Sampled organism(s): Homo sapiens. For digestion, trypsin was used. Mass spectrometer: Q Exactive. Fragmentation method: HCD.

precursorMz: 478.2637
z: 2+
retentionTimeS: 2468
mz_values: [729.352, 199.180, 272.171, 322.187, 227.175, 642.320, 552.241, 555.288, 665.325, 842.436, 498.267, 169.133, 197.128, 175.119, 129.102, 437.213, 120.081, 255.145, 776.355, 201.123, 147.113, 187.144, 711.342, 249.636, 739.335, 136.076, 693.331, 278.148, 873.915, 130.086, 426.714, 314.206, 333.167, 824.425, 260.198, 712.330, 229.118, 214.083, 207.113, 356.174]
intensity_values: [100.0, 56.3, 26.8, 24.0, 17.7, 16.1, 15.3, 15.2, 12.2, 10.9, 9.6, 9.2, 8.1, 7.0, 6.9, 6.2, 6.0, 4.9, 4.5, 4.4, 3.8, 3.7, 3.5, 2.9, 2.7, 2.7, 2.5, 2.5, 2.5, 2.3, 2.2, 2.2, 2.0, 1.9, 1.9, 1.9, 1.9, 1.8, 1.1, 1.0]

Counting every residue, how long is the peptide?
Number of residues: 9.

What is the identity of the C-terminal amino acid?
Arginine, R.

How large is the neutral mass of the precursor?
954.513 Da [(m/z − 1.00728) × 2].

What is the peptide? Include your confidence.
LLSSGPEPR 99%

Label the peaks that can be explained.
[(175.119, "y1"), (199.180, "a2"), (201.123, "internal LS"), (227.175, "b2"), (249.636, "y4++"), (255.145, "y2-NH3"), (272.171, "y2"), (278.148, "y5++"), (314.206, "b3"), (356.174, "y7-H2O++"), (498.267, "y4"), (555.288, "y5"), (642.320, "y6"), (711.342, "y7-H2O"), (712.330, "y7-NH3"), (729.352, "y7"), (824.425, "y8-H2O"), (842.436, "y8")]

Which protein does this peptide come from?
Adenosine 3'-phospho 5'-phosphosulfate transporter 1 (SLC35B2, Q8TB61), residues 254 to 262.